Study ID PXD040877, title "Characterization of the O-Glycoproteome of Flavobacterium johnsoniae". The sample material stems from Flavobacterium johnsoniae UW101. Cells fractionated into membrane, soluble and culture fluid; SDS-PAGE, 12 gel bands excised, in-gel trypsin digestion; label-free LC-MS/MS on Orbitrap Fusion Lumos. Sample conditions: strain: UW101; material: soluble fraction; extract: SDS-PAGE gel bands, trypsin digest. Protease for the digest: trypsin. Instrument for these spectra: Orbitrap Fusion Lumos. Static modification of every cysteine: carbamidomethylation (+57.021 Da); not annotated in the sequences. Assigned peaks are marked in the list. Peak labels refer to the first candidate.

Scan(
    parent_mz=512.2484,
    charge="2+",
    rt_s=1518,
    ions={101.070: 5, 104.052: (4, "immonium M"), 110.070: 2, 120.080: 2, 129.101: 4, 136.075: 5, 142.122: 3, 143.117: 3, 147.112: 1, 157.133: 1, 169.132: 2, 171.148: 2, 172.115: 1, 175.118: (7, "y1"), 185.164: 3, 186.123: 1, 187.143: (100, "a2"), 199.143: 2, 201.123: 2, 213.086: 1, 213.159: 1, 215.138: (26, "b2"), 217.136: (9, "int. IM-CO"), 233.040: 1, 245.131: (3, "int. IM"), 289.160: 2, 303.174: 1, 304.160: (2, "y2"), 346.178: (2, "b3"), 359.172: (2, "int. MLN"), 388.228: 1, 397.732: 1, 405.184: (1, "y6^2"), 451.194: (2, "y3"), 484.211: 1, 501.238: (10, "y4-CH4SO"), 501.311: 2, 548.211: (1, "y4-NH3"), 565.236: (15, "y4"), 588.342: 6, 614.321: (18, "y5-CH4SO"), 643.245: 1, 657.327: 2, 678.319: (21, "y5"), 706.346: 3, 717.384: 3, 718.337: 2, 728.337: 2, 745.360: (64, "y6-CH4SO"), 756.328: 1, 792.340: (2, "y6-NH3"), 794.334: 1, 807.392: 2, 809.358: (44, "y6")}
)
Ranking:
#1 TIMLNM(+15.99)ER	probable
Calculated monoisotopic mass: 1022.4889 Da
Error: -6.5 ppm
Cleavages seen: 6 of 7
Neutral mass: 1022.482 Da
Residues whose order the peaks leave open: T1-I2